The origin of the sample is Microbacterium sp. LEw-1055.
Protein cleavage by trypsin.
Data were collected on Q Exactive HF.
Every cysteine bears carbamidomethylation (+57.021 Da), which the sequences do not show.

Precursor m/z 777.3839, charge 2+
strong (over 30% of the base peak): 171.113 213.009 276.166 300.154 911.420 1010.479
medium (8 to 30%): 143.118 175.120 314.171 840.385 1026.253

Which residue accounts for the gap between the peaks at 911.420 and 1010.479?
Taking the difference yields 99.059, in agreement with valine (V), residue mass 99.068.

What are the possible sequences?
VAELMVAYAGGTDTR
Estimated confidence: 99%

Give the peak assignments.
175.120 → y(1)
276.166 → y(2)
840.385 → y(8)
911.420 → y(9)
1010.479 → y(10)
171.113 → b(2)
300.154 → b(3)
143.118 → a(2)
314.171 → internal-AEL

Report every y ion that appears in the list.
y1, y2, y8, y9 and y10.

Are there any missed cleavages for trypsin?
The peptide contains none.

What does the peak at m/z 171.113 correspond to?
The signal at m/z 171.113 is annotated b(2): the first 2 residues (VA), charge 1+.

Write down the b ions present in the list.
b2 and b3.